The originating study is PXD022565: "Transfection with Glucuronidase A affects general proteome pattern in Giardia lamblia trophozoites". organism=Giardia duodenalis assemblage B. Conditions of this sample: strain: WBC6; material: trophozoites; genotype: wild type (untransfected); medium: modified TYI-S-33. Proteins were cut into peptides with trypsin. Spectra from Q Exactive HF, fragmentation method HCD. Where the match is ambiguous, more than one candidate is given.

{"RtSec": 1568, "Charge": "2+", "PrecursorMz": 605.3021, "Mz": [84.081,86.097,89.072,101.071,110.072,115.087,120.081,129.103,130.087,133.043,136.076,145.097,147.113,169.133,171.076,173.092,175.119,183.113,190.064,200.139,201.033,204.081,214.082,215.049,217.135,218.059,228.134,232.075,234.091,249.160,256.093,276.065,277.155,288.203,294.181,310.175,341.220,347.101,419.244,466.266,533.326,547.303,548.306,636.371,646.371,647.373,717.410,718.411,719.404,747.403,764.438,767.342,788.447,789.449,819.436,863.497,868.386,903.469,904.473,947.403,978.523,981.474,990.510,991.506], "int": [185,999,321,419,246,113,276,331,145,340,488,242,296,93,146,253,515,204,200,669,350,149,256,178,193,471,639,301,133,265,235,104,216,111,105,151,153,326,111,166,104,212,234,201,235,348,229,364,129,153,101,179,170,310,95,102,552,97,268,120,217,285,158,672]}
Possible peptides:
- AC[Carbamidomethyl]DVQGIGVYK, probability 0.99
Modifications: carbamidomethylation on C2
Theoretical neutral mass: 1208.5860 Da
Precursor error: +3.0 ppm
Explained intensity: 34%
Backbone bonds with an ion: 6 of 10
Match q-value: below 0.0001
Protein: Fe-hydrogenase-1 (QR46_1344, A0A132NX80)
Location: 41-51
Residues whose order the peaks leave open: A1-C2, V4-Q5, G6-I7, G8-V9
Identified fragments: [(147.11, "y1"), (310.18, "y2"), (466.27, "y4"), (636.37, "y6"), (863.50, "y8"), (978.52, "y9"), (232.08, "b2"), (347.10, "b3"), (129.10, "y1-H2O"), (130.09, "y1-NH3"), (747.40, "y7-NH3"), (204.08, "a2"), (228.13, "int GIG"), (84.08, "Imm-K-NH3"), (86.10, "Imm-L/I"), (101.07, "Imm-Q"), (133.04, "Imm-C(cam)"), (136.08, "Imm-Y")]
Probable co-eluting peptide: GC[Carbamidomethyl]SDAAVQMIR, charge 2, m/z 604.28; its peaks: y1 175.12, b2 218.06, y2 288.20, y3 419.24, y4 547.30, y5 646.37, y6 717.41, y7 788.45, y8 903.47